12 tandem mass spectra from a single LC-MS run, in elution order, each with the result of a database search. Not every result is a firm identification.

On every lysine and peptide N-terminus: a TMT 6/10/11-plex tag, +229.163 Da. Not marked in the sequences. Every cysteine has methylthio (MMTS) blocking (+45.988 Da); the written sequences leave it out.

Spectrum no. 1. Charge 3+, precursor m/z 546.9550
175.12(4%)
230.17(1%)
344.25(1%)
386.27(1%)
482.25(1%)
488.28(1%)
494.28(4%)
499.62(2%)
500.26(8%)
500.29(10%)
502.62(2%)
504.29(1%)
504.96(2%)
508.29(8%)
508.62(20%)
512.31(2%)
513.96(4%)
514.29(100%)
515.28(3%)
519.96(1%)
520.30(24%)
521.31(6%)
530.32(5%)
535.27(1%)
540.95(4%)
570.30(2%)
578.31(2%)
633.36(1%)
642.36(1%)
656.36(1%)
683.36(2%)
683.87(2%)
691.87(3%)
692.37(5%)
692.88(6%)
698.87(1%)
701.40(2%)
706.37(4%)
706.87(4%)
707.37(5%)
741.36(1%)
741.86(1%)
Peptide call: RGS[+79.9663]GKDSHTR
Confidence in the match: 0.99
Could also be: nothing close
Fragment assignments: 514.29 [p-98^3+] | 500.26 [y4] | 521.31 [b6-98^2+] | 540.95 [p-18^3+] | 175.12 [y1] | 515.28 [y7^2+] | 570.30 [b6^2+] | 578.31 [y9-98^2+] | 512.31 [b3-98] | 482.25 [y4-18] | 230.17 [cleaved tag] | 386.27 [b1] | 633.36 [b8-98^2+]

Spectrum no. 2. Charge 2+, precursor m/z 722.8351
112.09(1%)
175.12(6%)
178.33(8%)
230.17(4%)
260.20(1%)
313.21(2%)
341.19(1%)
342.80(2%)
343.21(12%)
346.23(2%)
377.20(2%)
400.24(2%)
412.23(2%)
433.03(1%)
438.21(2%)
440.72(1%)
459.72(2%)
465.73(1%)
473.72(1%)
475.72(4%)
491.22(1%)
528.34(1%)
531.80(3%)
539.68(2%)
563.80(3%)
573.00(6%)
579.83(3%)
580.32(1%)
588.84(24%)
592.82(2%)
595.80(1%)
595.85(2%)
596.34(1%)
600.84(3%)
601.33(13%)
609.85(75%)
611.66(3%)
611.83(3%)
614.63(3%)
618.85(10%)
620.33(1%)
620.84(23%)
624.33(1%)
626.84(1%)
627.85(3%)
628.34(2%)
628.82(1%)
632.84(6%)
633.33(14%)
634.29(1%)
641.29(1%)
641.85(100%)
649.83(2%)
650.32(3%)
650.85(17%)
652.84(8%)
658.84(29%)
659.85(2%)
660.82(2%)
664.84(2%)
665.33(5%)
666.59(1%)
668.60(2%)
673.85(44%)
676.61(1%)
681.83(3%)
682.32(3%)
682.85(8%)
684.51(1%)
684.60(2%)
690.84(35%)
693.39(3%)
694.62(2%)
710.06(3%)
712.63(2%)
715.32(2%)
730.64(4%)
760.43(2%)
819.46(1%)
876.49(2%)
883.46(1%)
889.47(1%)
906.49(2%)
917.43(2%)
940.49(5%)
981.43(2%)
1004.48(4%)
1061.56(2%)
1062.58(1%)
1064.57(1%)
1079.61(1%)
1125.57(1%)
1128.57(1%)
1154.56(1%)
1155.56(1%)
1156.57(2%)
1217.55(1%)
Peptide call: M[+15.9949]SPARM[+15.9949]S[+79.9663]PAR
Confidence in the match: 0.90
Could also be: nothing close
Fragment assignments: 673.85 [p-98^2+] | 690.84 [p-64^2+] | 343.21 [y3] | 175.12 [y1] | 230.17 [cleaved tag] | 1004.48 [b7-98] | 412.23 [y4-98] | 917.43 [y8-64] | 459.72 [b6-17^2+] | 377.20 [b1] | 981.43 [y8] | 400.24 [b2-64] | 491.22 [y8^2+] | 112.09 [Imm-R-17] | 883.46 [y8-98]

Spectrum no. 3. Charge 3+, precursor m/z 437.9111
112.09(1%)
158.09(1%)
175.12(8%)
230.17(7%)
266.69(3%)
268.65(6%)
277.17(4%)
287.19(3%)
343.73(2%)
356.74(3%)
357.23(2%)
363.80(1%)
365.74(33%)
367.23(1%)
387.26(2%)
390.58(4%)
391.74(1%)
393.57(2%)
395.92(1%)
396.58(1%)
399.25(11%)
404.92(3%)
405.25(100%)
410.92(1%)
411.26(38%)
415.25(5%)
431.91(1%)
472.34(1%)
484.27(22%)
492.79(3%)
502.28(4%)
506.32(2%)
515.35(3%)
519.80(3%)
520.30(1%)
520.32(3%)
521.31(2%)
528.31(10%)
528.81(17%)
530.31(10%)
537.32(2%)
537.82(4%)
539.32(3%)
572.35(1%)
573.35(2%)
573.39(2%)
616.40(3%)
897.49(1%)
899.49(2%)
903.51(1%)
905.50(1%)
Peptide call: GQS[+79.9663]PTKR
Confidence in the match: 0.90
Could also be: GQSPT[+79.9663]KR, 0.05
Fragment assignments under the best match: 405.25 [p-98^3+] | 365.74 [y4^2+] | 484.27 [b3-98] | 175.12 [y1] | 230.17 [cleaved tag] | 415.25 [b2] | 356.74 [y4-18^2+] | 520.32 [b6-98^2+] | 287.19 [b1] | 616.40 [y3-17] | 515.35 [y2-17] | 266.69 [y2^2+] | 387.26 [a2] | 357.23 [y4-17^2+] | 431.91 [p-18^3+] | 158.09 [y1-17] | 112.09 [Imm-R-17]

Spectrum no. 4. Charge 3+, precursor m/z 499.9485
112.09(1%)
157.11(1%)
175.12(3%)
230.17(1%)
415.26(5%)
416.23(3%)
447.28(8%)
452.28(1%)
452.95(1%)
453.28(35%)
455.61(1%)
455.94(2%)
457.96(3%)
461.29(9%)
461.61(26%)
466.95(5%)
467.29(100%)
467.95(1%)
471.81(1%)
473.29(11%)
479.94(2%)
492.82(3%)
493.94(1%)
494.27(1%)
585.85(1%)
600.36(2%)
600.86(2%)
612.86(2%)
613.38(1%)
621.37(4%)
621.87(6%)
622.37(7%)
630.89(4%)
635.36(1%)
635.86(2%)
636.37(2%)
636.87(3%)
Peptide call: ADRKS[+79.9663]VQR
Confidence in the match: 0.90
Could also be: nothing close
Fragment assignments: 467.29 [p-98^3+] | 416.23 [b2] | 492.82 [y6-98^2+] | 175.12 [y1] | 494.27 [p-17^3+] | 230.17 [cleaved tag] | 613.38 [b7-98^2+] | 493.94 [p-18^3+] | 112.09 [Imm-R-17] | 157.11 [y1-18]

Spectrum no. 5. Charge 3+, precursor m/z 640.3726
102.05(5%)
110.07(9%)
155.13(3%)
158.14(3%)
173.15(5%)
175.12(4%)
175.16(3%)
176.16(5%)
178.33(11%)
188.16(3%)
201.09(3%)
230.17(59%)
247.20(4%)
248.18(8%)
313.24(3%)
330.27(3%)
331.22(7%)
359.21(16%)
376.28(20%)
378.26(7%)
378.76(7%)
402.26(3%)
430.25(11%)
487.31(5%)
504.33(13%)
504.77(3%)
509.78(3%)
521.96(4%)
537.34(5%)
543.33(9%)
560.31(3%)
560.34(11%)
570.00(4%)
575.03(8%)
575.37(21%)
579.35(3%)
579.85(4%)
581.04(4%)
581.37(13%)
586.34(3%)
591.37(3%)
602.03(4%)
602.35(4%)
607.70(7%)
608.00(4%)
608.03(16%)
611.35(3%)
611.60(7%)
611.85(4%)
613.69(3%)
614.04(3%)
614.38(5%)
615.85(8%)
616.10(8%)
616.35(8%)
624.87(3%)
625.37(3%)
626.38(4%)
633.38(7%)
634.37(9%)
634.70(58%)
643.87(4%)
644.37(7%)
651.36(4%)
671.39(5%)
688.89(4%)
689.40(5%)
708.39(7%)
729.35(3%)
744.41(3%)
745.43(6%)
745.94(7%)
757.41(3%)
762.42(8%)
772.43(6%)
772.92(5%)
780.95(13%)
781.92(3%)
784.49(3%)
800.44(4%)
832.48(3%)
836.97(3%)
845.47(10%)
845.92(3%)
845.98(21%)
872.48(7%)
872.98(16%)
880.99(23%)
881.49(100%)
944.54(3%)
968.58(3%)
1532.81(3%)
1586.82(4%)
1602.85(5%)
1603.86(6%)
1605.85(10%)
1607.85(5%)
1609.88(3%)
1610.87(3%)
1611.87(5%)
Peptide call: EALQEKEEQK
Confidence in the match: 0.99
Could also be: nothing close
Fragment assignments: 230.17 [cleaved tag] | 634.70 [p-17^3+] | 376.28 [y1] | 359.21 [b1] | 780.95 [y9^2+] | 504.33 [y2] | 560.34 [y5^2+] | 430.25 [b2] | 543.33 [b3] | 634.37 [p-18^3+] | 616.35 [y3-17] | 762.42 [y4] | 615.85 [y6-18^2+] | 633.38 [y3] | 745.94 [y8^2+ isotope] | 708.39 [b8^2+] | 331.22 [a1] | 745.43 [y8^2+] | 102.05 [Imm-E] | 671.39 [b4] | 487.31 [y2-17] | 689.40 [y7^2+ isotope] | 688.89 [y7^2+] | 579.85 [b6^2+ isotope] | 800.44 [b5] | 643.87 [b7^2+] | 402.26 [a2] | 625.37 [y6^2+ isotope] | 579.35 [b6^2+] | 624.87 [y6^2+] | 744.41 [y4-18]

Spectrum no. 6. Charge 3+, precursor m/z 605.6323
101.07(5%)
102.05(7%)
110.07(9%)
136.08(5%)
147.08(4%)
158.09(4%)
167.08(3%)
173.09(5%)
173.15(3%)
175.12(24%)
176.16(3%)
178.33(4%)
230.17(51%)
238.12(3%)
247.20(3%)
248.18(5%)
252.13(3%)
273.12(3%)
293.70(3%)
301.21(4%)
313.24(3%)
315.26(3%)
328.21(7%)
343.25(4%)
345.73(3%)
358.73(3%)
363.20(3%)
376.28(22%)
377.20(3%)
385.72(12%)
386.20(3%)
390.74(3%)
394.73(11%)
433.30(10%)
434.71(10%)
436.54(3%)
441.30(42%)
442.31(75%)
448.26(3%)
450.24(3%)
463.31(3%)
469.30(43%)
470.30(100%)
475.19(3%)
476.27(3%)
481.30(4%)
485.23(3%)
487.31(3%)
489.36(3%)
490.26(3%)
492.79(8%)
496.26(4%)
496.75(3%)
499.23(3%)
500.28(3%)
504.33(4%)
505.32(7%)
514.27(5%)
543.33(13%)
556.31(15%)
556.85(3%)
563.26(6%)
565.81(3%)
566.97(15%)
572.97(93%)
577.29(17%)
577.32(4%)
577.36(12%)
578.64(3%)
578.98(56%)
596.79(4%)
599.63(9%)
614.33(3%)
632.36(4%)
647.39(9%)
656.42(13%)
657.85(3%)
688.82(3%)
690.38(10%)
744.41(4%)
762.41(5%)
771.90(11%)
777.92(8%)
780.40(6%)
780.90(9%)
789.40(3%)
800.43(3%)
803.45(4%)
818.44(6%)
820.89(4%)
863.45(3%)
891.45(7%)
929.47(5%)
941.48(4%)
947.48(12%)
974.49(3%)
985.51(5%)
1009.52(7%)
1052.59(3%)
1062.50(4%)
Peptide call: LSRS[+79.9663]DEQLSSLDR
Confidence in the match: 0.80
Could also be: LS[+79.9663]RSDEQLSSLDR, 0.20
Fragment assignments under the best match: 572.97 [p-98^3+] | 230.17 [cleaved tag] | 175.12 [y1] | 577.29 [y5] | 385.72 [b5-98^2+] | 947.48 [y8] | 771.90 [b12-98^2+] | 434.71 [b5^2+] | 690.38 [y6] | 599.63 [p-18^3+] | 102.05 [Imm-E] | 328.21 [b4-98^2+] | 818.44 [y7] | 563.26 [b7^2+] | 929.47 [y8-18] | 101.07 [Imm-Q] | 514.27 [b7-98^2+] | 820.89 [b12^2+] | 343.25 [b1] | 158.09 [y1-17] | 1062.50 [y9] | 490.26 [y4] | 386.20 [y3-17] | 657.85 [b10-98^2+] | 614.33 [b9-98^2+] | 315.26 [a1] | 377.20 [b4^2+] | 450.24 [b6-98^2+] | 273.12 [y2-17] | 800.43 [y7-18] | 499.23 [b6^2+] | 293.70 [b3^2+]

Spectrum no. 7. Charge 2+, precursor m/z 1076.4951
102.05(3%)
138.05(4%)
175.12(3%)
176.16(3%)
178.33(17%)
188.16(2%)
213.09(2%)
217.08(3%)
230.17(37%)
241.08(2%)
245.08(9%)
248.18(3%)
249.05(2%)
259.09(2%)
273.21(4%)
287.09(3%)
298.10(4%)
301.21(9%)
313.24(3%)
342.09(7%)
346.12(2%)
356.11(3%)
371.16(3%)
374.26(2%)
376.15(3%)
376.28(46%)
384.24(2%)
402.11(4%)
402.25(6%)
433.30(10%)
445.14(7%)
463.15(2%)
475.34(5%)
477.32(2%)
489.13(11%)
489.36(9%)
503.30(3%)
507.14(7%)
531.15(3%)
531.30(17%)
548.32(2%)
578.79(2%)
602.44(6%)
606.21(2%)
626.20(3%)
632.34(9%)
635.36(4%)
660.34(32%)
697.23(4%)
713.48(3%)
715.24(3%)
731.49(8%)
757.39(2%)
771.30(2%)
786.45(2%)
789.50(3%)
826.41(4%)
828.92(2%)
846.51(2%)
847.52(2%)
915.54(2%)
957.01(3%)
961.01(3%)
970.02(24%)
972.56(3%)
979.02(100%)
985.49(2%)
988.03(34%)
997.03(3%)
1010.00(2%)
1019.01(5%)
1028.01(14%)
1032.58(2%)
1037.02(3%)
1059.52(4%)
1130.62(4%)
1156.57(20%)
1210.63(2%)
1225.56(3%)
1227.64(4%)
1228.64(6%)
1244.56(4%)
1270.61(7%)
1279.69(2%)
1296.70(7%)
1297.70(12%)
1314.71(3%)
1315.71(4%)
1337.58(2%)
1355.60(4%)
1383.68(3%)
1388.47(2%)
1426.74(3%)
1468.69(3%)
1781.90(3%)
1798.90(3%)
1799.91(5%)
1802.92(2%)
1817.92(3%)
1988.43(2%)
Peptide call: ATEEPS[+79.9663]GTGS[+79.9663]DELIK
Confidence in the match: 0.90
Could also be: ATEEPS[+79.9663]GT[+79.9663]GSDELIK, 0.10
Fragment assignments under the best match: 376.28 [y1] | 230.17 [cleaved tag] | 660.34 [b4] | 531.30 [b3] | 489.36 [y2] | 301.21 [b1] | 632.34 [a4] | 731.49 [y4] | 402.25 [b2] | 602.44 [y3] | 273.21 [a1] | 826.41 [b6-98] | 1130.62 [y9-98] | 503.30 [a3] | 972.56 [y7-98] | 102.05 [Imm-E] | 713.48 [y4-18] | 384.24 [b2-18] | 374.26 [a2] | 757.39 [b5] | 915.54 [y6-98] | 846.51 [y5]

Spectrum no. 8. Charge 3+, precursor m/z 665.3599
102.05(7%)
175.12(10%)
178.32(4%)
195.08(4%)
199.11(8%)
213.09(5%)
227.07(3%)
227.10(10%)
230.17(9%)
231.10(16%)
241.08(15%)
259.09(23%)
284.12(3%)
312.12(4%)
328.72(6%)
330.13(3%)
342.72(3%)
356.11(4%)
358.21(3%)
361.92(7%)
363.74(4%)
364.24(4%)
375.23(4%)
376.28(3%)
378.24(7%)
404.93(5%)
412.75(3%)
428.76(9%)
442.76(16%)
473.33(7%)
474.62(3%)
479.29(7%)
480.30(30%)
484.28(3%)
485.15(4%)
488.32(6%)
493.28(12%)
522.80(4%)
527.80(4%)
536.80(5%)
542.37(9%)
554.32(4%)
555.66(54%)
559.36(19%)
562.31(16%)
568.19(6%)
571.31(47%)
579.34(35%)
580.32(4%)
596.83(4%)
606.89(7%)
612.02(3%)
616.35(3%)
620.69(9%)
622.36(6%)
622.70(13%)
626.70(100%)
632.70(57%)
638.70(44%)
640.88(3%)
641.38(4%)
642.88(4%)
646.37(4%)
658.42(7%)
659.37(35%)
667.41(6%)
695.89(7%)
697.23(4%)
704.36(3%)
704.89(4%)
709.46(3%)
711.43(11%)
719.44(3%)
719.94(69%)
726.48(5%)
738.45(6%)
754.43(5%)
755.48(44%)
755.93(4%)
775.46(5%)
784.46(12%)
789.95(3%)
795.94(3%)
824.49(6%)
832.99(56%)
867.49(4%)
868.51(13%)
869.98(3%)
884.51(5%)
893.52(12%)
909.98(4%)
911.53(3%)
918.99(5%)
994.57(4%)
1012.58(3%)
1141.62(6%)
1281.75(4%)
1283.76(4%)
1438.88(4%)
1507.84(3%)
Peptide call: RQGLAETSS[+79.9663]PVAISLR
Confidence in the match: 0.95
Could also be: nothing close
Fragment assignments: 632.70 [p-98^3+] | 571.31 [b9-98^2+] | 755.48 [b5] | 559.36 [y5] | 442.76 [b6^2+] | 493.28 [b7^2+] | 175.12 [y1] | 230.17 [cleaved tag] | 102.05 [Imm-E] | 378.24 [b5^2+] | 658.42 [y6] | 1141.62 [b9-98] | 738.45 [b5-17] | 488.32 [y4] | 667.41 [b4-17] | 536.80 [b8^2+] | 884.51 [b6] | 375.23 [y3] | 554.32 [b3-17] | 867.49 [b6-17] | 527.80 [b8-18^2+] | 704.89 [b12-98^2+] | 911.53 [y9-98] | 342.72 [b4^2+] | 484.28 [b7-18^2+] | 412.75 [y8-98^2+] | 1012.58 [y10-98] | 358.21 [y3-17]

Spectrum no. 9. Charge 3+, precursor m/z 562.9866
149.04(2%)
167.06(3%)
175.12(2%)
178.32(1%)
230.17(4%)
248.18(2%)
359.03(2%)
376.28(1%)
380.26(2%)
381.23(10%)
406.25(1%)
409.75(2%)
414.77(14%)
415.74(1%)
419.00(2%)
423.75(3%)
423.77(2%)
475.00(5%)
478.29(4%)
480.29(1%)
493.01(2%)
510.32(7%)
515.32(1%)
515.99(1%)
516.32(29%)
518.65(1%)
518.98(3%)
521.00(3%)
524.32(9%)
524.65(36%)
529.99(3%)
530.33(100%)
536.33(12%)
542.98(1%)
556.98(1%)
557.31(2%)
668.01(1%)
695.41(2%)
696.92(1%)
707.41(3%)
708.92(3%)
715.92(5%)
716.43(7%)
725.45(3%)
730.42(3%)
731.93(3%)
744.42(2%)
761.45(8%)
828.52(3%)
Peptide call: FRLDS[+79.9663]LKNR
Confidence in the match: 0.90
Could also be: nothing close
Fragment assignments: 530.33 [p-98^3+] | 516.32 [b2-17] | 414.77 [y5-98^2+] | 381.23 [b4^2+] | 761.45 [b4] | 230.17 [cleaved tag] | 828.52 [y5-98] | 557.31 [p-17^3+] | 175.12 [y1] | 380.26 [y4^2+] | 744.42 [b4-17] | 556.98 [p-18^3+] | 515.32 [b2-18] | 415.74 [b5-98^2+]

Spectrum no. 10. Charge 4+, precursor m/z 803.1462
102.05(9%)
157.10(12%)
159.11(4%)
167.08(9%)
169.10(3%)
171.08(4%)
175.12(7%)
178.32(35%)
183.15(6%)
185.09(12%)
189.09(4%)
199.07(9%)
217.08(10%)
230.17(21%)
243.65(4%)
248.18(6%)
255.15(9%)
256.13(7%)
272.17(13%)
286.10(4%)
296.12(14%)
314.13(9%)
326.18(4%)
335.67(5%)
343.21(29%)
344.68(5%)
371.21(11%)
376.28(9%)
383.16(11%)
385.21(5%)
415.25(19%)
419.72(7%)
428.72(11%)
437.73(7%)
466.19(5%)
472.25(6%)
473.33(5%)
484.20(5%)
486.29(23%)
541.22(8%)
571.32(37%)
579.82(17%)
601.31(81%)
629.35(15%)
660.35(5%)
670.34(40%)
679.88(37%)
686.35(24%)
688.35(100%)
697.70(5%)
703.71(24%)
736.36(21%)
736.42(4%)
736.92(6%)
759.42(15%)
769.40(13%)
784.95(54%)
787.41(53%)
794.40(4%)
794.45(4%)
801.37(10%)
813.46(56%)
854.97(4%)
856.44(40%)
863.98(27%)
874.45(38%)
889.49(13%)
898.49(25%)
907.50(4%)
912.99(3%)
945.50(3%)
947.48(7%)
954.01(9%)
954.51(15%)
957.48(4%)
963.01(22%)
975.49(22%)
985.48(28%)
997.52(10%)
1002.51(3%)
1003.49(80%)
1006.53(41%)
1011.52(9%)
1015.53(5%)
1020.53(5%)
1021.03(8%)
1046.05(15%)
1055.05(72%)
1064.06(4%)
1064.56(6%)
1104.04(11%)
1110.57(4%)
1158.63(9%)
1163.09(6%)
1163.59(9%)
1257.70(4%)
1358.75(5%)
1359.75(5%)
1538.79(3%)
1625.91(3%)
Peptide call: NAADSVSEPSES[+79.9663]TGPITVKDDVEAPR
Confidence in the match: 0.80
Could also be: NAADSVSEPSEST[+79.9663]GPITVKDDVEAPR, 0.15
Fragment assignments under the best match: 688.35 [b5] | 601.31 [b4] | 1003.49 [b8] | 1055.05 [y18-98^2+] | 813.46 [y13^2+] | 784.95 [y12^2+] | 787.41 [b6] | 1006.53 [y17-98^2+] | 670.34 [b5-18] | 856.44 [b7-18] | 874.45 [b7] | 679.88 [y10^2+] | 571.32 [y5] | 343.21 [y3] | 985.48 [b8-18] | 863.98 [y14^2+] | 898.49 [y15-98^2+] | 686.35 [y6] | 486.29 [b3] | 975.49 [a8] | 963.01 [y16-98^2+] | 736.36 [y18^3+] | 230.17 [cleaved tag] | 415.25 [b2] | 579.82 [y8^2+] | 759.42 [a6] | 629.35 [y9^2+] | 296.12 [internal SEP-18] | 272.17 [y2] | 769.40 [b6-18] | 157.10 [internal PS-28] | 185.09 [internal PS] | 1104.04 [y18^2+] | 801.37 [y7] | 217.08 [internal SE] | 1163.59 [y20-98^2+ isotope] | 199.07 [internal SE-18] | 314.13 [internal SEP] | 167.08 [internal PS-18] | 102.05 [Imm-E] | 255.15 [y2-17] | 1158.63 [y8] | 175.12 [y1] | 256.13 [internal TGP] | 947.48 [y15^2+] | 736.92 [y11^2+ isotope] | 472.25 [y4] | 1163.09 [y20-98^2+] | 660.35 [a5] | 1359.75 [y10 isotope] | 1358.75 [y10] | 1257.70 [y9] | 736.42 [y11^2+] | 189.09 [internal SE-28] | 854.97 [y14-18^2+] | 326.18 [y3-17] | 169.10 [internal AP] | 1625.91 [y13]

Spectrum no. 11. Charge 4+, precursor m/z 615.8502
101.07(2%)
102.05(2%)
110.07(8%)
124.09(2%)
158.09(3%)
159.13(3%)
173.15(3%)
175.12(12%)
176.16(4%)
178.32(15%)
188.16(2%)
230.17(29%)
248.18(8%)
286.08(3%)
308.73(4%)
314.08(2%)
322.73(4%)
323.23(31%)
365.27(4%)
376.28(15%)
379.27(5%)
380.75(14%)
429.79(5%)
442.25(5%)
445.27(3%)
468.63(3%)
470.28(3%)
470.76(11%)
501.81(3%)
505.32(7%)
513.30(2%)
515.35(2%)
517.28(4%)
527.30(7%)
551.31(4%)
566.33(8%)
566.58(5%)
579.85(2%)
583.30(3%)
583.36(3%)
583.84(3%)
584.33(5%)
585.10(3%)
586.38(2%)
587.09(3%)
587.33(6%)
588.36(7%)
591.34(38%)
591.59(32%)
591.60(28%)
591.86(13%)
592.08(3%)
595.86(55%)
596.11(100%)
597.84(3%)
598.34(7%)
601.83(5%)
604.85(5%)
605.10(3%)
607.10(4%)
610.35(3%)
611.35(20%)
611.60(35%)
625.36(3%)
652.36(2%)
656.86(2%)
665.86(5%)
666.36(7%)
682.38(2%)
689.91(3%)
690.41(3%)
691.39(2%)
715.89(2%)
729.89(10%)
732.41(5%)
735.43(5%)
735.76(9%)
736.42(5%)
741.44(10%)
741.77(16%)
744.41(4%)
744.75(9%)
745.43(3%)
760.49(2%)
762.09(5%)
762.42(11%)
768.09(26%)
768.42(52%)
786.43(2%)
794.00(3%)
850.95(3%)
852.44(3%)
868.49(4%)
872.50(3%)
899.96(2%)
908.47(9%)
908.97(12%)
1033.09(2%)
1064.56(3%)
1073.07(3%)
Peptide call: GKLTY[+79.9663]TQQLEDLKR
Confidence in the match: 0.99
Could also be: nothing close
Fragment assignments: 611.60 [p-17^4+] | 323.23 [y3^2+] | 230.17 [cleaved tag] | 611.35 [p-18^4+] | 380.75 [y4^2+] | 175.12 [y1] | 908.97 [y12^2+] | 729.89 [b8^2+] | 908.47 [b11^2+] | 666.36 [b7^2+ isotope] | 665.86 [b7^2+] | 379.27 [b3^2+] | 429.79 [b4^2+] | 601.83 [b6^2+] | 551.31 [b5^2+] | 322.73 [b2^2+] | 501.81 [y6^2+] | 872.50 [y5-17] | 852.44 [y11^2+] | 445.27 [y5^2+] | 850.95 [b10^2+] | 158.09 [y1-17] | 515.35 [y2-17] | 656.86 [b7-18^2+] | 101.07 [Imm-Q] | 899.96 [b11-17^2+] | 760.49 [y4] | 586.38 [internal DLK] | 786.43 [b9^2+] | 102.05 [Imm-E]

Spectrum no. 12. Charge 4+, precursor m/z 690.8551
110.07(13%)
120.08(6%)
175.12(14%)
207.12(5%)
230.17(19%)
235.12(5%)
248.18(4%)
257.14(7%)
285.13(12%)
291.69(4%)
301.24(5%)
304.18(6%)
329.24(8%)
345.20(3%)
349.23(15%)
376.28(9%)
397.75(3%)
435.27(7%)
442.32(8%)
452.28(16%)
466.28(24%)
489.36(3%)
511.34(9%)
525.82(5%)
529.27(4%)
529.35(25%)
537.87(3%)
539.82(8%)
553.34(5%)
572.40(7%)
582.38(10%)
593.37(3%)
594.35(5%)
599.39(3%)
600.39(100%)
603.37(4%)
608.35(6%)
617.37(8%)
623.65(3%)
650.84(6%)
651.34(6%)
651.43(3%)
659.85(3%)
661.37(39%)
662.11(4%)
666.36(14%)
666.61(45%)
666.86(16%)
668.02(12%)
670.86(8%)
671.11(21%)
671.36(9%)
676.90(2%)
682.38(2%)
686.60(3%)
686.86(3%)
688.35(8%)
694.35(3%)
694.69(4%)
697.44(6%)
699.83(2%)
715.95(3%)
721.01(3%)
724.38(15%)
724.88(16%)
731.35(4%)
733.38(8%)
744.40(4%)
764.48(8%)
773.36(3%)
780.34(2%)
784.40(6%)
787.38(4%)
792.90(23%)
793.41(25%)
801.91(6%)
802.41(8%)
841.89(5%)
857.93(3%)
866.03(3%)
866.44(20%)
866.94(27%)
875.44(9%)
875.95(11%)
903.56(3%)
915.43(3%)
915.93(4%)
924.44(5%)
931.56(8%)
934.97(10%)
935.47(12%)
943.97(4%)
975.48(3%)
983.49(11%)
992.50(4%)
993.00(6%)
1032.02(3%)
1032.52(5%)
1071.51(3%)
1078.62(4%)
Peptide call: VLSAPPHFHFGQTNRT[+79.9663]PEFLR
Confidence in the match: 0.90
Could also be: VLSAPPHFHFGQT[+79.9663]NRTPEFLR, 0.05
Fragment assignments under the best match: 600.39 [b4] | 661.37 [y5] | 866.94 [y14-98^2+ isotope] | 793.41 [y13-98^2+ isotope] | 529.35 [b3] | 466.28 [b7^2+] | 792.90 [y13-98^2+] | 866.44 [y14-98^2+] | 230.17 [cleaved tag] | 724.88 [y12-98^2+ isotope] | 724.38 [y12-98^2+] | 666.36 [p-98^4+] | 175.12 [y1] | 110.07 [Imm-H] | 935.47 [y15-98^2+ isotope] | 285.13 [internal HF] | 983.49 [y16-98^2+] | 582.38 [b4-18] | 934.97 [y15-98^2+] | 511.34 [b3-18] | 442.32 [b2] | 931.56 [b7] | 539.82 [b8^2+] | 329.24 [b1] | 435.27 [y3] | 572.40 [a4] | 257.14 [internal HF-28] | 120.08 [Imm-F] | 651.34 [y11-98^2+ isotope] | 650.84 [y11-98^2+] | 608.35 [b9^2+] | 697.44 [b5] | 841.89 [y13^2+] | 301.24 [a1] | 235.12 [internal PH] | 1032.52 [y17-98^2+ isotope] | 207.12 [internal PH-28] | 915.93 [y14^2+ isotope] | 744.40 [y6-98] | 1078.62 [b8] | 686.60 [p-17^4+] | 773.36 [y12^2+] | 1032.02 [y17-98^2+] | 903.56 [a7] | 915.43 [y14^2+] | 721.01 [y17^3+] | 686.86 [p-17^4+ isotope] | 699.83 [y11^2+]

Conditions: Biological source: Mus musculus. Experimental condition: strain: C57BL/6J; material: quadriceps muscle; extract: TiO2 phosphopeptide enrichment (acetyl-lysine flow-through); sex: female; mixed groups: young, aged, aged + Corylin, pooled reference. The protein sample was treated with trypsin for digestion. MS/MS acquired on Orbitrap Fusion Lumos.